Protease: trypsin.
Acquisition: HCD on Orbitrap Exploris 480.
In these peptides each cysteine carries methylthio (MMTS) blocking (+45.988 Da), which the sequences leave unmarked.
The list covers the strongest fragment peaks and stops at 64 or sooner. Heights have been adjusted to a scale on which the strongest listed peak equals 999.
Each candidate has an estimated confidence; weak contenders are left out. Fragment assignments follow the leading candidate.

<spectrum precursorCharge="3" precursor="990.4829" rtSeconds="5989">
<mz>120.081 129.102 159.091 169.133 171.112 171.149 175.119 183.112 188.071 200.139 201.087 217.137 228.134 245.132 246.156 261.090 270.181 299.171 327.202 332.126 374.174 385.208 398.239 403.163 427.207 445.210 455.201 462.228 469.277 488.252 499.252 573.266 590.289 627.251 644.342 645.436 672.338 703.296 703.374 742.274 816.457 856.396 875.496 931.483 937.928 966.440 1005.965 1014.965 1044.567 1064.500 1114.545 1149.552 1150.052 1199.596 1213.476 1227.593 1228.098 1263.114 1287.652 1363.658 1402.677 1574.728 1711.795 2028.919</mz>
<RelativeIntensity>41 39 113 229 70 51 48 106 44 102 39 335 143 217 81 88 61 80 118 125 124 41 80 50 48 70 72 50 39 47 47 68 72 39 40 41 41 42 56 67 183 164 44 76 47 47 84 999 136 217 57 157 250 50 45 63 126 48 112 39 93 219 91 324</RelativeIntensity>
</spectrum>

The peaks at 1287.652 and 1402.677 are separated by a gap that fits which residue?
The gap comes to 115.025. The residue that fits is aspartate (D), residue mass 115.027.

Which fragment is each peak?
m/z 175.119: y1 +R
m/z 246.156: y2 +A
m/z 462.228: y4 +SE
m/z 590.289: y5 +Q
m/z 703.374: y6 +L
m/z 816.457: y7 +L
m/z 931.483: y8 +D
m/z 1044.567: y9 +I
m/z 1287.652: y11 +QD
m/z 1402.677: y12 +D
m/z 1574.728: y14 +GD
m/z 1711.795: y15 +H
m/z 856.396: y15++
m/z 937.928: y16++ +Y
m/z 966.440: y17++ +G
m/z 2028.919: y18 +P
m/z 1014.965: y18++
m/z 1064.500: y19++ +V
m/z 1149.552: y21++ +AV
m/z 1227.593: y23++ +GV
m/z 1263.114: y24++ +A
m/z 245.132: b2 +LM
m/z 374.174: b3 +E
m/z 445.210: b4 +A
m/z 573.266: b6 +AG
m/z 672.338: b7 +V
m/z 1005.965: y18-H2O++
m/z 217.137: a2
m/z 644.342: a7
m/z 171.112: internal VA
m/z 201.087: internal EA
m/z 228.134: internal AGV
m/z 261.090: internal ME
m/z 270.181: internal VAV
m/z 299.171: internal AAGV
m/z 327.202: internal GVAV
m/z 332.126: internal MEA
m/z 403.163: internal MEAA
m/z 455.201: internal PGYH
m/z 627.251: internal PGYHGD
m/z 1150.052: y21++ M+1
m/z 1228.098: y23++ M+1

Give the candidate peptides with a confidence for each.
LMEAAGVAVVPGYHGDDQDIDLLQSEAR - high, 99%